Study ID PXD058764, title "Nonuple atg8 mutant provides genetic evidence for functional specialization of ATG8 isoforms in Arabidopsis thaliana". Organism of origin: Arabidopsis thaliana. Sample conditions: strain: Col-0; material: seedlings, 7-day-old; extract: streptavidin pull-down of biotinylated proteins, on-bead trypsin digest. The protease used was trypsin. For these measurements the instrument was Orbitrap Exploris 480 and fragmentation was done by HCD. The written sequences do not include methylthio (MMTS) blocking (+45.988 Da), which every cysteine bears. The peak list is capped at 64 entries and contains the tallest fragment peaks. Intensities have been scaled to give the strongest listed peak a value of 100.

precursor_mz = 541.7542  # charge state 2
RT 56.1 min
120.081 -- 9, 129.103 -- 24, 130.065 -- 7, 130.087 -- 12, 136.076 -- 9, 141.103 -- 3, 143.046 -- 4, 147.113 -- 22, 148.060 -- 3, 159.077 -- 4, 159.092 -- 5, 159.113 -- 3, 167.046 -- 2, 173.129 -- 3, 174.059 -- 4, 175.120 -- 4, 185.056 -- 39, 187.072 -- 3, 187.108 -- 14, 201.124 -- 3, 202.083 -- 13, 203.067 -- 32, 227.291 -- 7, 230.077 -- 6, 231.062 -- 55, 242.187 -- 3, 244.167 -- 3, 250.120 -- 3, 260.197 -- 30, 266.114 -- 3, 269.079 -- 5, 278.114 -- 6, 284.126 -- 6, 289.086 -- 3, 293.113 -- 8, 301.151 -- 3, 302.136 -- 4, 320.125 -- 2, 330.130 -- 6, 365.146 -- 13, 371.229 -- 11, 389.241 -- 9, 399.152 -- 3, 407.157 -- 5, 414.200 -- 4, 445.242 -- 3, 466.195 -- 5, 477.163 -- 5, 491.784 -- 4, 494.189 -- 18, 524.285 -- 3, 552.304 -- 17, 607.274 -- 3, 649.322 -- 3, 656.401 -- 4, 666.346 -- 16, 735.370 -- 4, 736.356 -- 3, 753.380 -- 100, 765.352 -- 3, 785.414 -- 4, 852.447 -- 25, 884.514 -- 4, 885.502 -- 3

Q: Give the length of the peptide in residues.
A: It contains 9 residues.

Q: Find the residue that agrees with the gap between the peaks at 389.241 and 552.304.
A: The gap is 163.063, which matches tyrosine (Y), residue mass 163.063.

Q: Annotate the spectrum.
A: 147.113 y1 +K; 260.197 y2 +L; 389.241 y3 +E; 552.304 y4 +Y; 666.346 y5 +N; 753.380 y6 +S; 852.447 y7 +V; 231.062 b2 +DN[+0.9840]; 330.130 b3 +V; 129.103 y1-H2O; 130.087 y1-NH3; 242.187 y2-H2O; 371.229 y3-H2O; 649.322 y5-NH3; 735.370 y6-H2O; 736.356 y6-NH3; 399.152 b4-H2O; 203.067 a2; 302.136 a3; 159.113 internal-VS-CO; 187.108 internal-VS; 202.083 internal-SN; 250.120 internal-NY-CO; 278.114 internal-NY; 293.113 internal-YE; 301.151 internal-VSN; 365.146 internal-SNY; 407.157 internal-NYE; 494.189 internal-SNYE; 136.076 imm Y

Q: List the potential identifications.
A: DN[+0.9840]VSNYELK
Assignment confidence: confident

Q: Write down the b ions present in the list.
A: b2 and b3.

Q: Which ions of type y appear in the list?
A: y1, y2, y3, y4, y5, y6 and y7.

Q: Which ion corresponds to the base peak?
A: m/z 753.380 is y6: the last 6 residues (SNYELK), charge 1+.

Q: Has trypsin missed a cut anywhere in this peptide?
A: None present.